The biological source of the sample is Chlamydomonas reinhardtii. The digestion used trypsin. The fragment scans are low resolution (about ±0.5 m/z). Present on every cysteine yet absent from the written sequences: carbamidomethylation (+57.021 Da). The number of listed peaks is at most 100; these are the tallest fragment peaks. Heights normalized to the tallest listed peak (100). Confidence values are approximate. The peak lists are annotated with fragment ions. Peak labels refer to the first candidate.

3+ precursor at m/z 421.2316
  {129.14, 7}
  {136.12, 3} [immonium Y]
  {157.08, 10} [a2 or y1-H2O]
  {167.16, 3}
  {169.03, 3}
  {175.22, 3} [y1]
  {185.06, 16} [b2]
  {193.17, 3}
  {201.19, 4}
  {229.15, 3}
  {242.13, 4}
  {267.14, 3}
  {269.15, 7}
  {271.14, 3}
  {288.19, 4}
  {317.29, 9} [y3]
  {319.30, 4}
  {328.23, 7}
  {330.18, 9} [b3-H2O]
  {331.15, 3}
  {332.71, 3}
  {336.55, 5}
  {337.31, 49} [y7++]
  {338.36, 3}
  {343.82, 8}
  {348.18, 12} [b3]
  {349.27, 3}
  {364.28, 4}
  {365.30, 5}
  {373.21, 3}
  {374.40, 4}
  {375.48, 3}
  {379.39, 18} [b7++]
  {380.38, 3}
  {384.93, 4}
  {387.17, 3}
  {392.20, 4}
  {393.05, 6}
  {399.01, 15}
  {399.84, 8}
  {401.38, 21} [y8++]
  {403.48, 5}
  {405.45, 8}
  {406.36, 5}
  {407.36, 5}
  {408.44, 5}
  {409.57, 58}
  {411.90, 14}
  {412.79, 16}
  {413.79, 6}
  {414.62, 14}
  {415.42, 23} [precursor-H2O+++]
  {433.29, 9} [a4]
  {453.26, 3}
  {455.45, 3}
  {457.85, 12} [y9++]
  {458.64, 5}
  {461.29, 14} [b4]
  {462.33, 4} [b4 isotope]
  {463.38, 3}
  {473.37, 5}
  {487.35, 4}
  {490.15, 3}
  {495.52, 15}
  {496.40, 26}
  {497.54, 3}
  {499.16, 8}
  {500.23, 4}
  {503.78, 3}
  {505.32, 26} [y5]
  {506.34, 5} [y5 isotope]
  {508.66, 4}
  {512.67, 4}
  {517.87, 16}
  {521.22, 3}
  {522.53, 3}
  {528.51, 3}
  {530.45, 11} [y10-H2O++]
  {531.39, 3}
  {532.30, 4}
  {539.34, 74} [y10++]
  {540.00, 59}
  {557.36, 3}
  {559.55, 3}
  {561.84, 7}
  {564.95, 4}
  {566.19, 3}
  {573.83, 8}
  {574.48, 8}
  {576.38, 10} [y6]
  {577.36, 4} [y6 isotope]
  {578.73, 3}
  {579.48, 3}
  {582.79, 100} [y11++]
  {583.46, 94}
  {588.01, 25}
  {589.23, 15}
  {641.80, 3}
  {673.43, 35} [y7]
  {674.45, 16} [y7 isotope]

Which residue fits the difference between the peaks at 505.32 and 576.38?
The observed gap, 71.06, agrees with the residue mass of alanine (A), 71.04.

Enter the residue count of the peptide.
The peptide has 12 residues.

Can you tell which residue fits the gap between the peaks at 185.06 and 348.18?
Delta = 163.12; match: tyrosine (Y) (residue mass 163.06).

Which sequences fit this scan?
#1 PSYLKPASTAAR (very high)

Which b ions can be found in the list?
b2, b3, b4 and b7.

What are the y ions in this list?
y1, y3, y5, y6, y7, y8, y9, y10 and y11.

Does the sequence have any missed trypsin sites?
No.

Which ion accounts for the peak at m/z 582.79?
Peak m/z 582.79 -> y11++: the last 11 residues (SYLKPASTAAR), charge 2+.